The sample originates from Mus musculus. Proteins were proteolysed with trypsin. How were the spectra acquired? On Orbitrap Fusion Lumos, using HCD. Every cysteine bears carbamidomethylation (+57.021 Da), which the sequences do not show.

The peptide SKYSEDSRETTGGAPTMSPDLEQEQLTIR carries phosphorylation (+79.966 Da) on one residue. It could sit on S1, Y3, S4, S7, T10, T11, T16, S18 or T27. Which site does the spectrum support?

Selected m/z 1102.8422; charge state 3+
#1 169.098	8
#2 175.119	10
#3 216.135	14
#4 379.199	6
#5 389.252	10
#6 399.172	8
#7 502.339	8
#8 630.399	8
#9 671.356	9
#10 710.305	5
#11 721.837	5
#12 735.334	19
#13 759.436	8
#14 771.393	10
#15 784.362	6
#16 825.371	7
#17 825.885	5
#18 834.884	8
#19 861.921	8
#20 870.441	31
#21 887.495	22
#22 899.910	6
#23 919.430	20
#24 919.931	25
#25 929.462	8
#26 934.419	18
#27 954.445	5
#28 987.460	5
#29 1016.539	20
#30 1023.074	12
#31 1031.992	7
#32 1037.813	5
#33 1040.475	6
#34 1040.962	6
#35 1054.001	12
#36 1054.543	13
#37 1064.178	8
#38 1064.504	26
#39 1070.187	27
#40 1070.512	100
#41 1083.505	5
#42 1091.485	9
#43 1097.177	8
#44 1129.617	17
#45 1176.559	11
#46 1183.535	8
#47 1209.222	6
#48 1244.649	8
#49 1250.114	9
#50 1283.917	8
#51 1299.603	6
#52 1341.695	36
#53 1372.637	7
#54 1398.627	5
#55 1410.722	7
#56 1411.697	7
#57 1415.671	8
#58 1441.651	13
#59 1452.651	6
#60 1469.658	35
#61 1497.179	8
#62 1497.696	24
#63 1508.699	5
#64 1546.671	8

The site is S18, that is, SKYSEDSRETTGGAPTMS(+79.97)PDLEQEQLTIR. Checked against b17²⁺ at 899.910 and y12 at 1508.699: S18 fits, no fit for T16. The fragment evidence, b14²⁺ at 735.334, y15²⁺ at 919.430 and b14 at 1469.658, agrees with S18 but not with T11. With the modification on S18 there is a fit to b14²⁺ at 735.334, y15²⁺ at 919.430 and b14 at 1469.658; with it on T10 there is not.

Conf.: 0.98
Peak identities:
m/z 169.098: int AP
m/z 175.119: y1
m/z 216.135: b2
m/z 379.199: b3
m/z 389.252: y3
m/z 399.172: b7²⁺
m/z 502.339: y4
m/z 630.399: y5
m/z 671.356: y11²⁺
m/z 710.305: b6
m/z 735.334: b14²⁺
m/z 759.436: y6
m/z 771.393: y13-H3PO4²⁺
m/z 825.371: b16-H2O²⁺
m/z 870.441: y15-H3PO4²⁺
m/z 887.495: y7
m/z 899.910: b17²⁺
m/z 919.430: y15²⁺
m/z 919.931: y15²⁺ isotope
m/z 934.419: b18-H3PO4²⁺
m/z 1016.539: y8
m/z 1070.187: prec-H3PO4³⁺
m/z 1097.177: prec-NH3³⁺
m/z 1129.617: y9
m/z 1183.535: b10
m/z 1244.649: y10
m/z 1250.114: y23-H3PO4²⁺
m/z 1341.695: y11
m/z 1398.627: b13
m/z 1410.722: y12-H3PO4
m/z 1415.671: y26-H3PO4²⁺
m/z 1452.651: b14-NH3
m/z 1469.658: b14
m/z 1497.179: y27-H3PO4²⁺
m/z 1508.699: y12